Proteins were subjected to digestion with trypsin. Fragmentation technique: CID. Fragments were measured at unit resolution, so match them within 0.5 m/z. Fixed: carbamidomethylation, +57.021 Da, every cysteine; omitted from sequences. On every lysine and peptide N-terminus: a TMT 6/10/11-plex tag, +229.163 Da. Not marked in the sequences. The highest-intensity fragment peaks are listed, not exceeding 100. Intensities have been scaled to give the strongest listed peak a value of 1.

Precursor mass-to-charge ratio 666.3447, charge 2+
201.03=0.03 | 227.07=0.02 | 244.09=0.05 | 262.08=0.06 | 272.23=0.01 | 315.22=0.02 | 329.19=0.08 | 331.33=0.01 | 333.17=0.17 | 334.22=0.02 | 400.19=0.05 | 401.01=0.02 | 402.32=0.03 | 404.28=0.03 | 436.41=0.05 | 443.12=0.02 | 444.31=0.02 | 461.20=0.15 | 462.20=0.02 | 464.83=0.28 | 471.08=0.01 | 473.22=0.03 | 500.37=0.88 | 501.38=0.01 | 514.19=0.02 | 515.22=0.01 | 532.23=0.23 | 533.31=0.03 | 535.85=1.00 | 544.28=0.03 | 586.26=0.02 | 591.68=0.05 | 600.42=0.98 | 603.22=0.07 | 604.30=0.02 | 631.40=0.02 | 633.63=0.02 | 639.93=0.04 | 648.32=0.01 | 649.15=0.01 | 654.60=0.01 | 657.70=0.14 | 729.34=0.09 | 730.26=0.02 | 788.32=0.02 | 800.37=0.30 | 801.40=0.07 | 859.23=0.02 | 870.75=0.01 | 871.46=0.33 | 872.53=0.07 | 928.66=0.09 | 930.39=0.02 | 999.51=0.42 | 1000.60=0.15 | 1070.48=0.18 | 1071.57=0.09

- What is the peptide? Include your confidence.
    TAAANAAAGAAEN: 90%

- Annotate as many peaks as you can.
  244.09: y2-H2O
262.08: y2
315.22: y3-H2O
333.17: y3
402.32: b2
404.28: y4
461.20: y5
462.20: y5+i
473.22: b3
532.23: y6
533.31: y6+i
544.28: b4
603.22: y7
604.30: y7+i
729.34: b6
730.26: b6+i
800.37: b7
801.40: b7+i
871.46: b8
872.53: b8+i
928.66: b9
999.51: b10
1000.60: b10+i
1070.48: b11
1071.57: b11+i

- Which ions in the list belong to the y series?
  y2, y3, y4, y5, y6 and y7.